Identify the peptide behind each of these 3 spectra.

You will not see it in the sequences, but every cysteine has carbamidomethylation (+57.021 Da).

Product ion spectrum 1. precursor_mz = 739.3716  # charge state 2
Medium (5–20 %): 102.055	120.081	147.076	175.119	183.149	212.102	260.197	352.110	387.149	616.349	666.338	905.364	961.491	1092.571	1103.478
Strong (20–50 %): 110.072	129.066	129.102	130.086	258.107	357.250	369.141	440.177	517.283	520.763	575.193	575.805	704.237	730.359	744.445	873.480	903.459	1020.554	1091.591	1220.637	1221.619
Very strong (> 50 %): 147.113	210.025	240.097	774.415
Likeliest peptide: EQEAFEKVCPLK
Chance of being right: 99%
Chemical formula: C65H104N16O21S
Peak annotations:
| m/z | ion |
|---|---|
| 147.11 | y(1) |
| 260.20 | y(2) |
| 357.25 | y(3) |
| 517.28 | y(4) |
| 616.35 | y(5) |
| 744.45 | y(6) |
| 873.48 | y(7) |
| 1020.55 | y(8) |
| 1091.59 | y(9) |
| 1220.64 | y(10) |
| 258.11 | b(2) |
| 387.15 | b(3) |
| 129.10 | y(1)-H2O |
| 130.09 | y(1)-NH3 |
| 240.10 | b(2)-H2O |
| 369.14 | b(3)-H2O |
| 440.18 | b(4)-H2O |
| 1103.48 | b(9)-H2O |
| 102.06 | a(1) |
| 730.36 | precursor-H2O^2 |
| 120.08 | immonium F |

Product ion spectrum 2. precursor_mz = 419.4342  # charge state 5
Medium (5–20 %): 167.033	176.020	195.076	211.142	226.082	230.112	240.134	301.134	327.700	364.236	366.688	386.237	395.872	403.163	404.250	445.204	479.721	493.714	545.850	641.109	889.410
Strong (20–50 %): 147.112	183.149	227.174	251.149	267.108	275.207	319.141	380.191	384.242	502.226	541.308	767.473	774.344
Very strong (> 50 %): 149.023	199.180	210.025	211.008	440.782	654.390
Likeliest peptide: TQKCELENPIILIHEKK
Chance of being right: 99%
Chemical formula: C92H157N25O28S
Peak annotations:
| m/z | ion |
|---|---|
| 147.11 | y(1) |
| 275.21 | y(2) |
| 404.25 | y(3) |
| 541.31 | y(4) |
| 654.39 | y(5) |
| 327.70 | y(5)^2 |
| 767.47 | y(6) |
| 384.24 | y(6)^2 |
| 440.78 | y(7)^2 |
| 545.85 | y(9)^2 |
| 364.24 | y(9)^3 |
| 230.11 | b(2) |
| 889.41 | b(7) |
| 445.20 | b(7)^2 |
| 502.23 | b(8)^2 |
| 386.24 | y(3)-H2O |
| 493.71 | b(8)-NH3^2 |
| 183.15 | int(PI-CO) |
| 199.18 | int(II-CO) |
| 211.14 | int(PI) |
| 227.17 | int(II) |
| 251.15 | int(IH) |
| 267.11 | int(HE) |
| 380.19 | int(IHE) |
| 403.16 | int(CEL) |

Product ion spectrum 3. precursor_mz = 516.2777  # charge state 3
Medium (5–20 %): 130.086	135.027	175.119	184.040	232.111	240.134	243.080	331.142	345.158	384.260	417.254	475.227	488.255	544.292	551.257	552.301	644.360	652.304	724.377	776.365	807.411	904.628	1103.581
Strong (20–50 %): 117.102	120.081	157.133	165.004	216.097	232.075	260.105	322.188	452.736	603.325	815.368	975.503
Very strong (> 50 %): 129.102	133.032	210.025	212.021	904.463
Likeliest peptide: VCAIKAPGFGENRK
Chance of being right: 99%
Chemical formula: C67H111N21O19S
Peak annotations:
| m/z | ion |
|---|---|
| 417.25 | y(3) |
| 603.33 | y(5) |
| 807.41 | y(7) |
| 904.46 | y(8) |
| 452.74 | y(8)^2 |
| 975.50 | y(9) |
| 488.26 | y(9)^2 |
| 1103.58 | y(10) |
| 552.30 | y(10)^2 |
| 644.36 | y(12)^2 |
| 724.38 | y(13)^2 |
| 260.11 | b(2) |
| 331.14 | b(3) |
| 322.19 | b(6)^2 |
| 129.10 | y(1)-H2O |
| 130.09 | y(1)-NH3 |
| 232.11 | a(2) |
| 345.16 | int(CAI) |
| 384.26 | int(AIKA) |
| 120.08 | immonium F |

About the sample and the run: Sample source (organism): Brassica oleracea var. botrytis. Purified mitochondrial complex I fraction, trypsin digestion, nanoLC-ESI-MS/MS on a Q Exactive Plus, searched against Arabidopsis TAIR10 and Brassica UniProtKB databases, label-free quantification.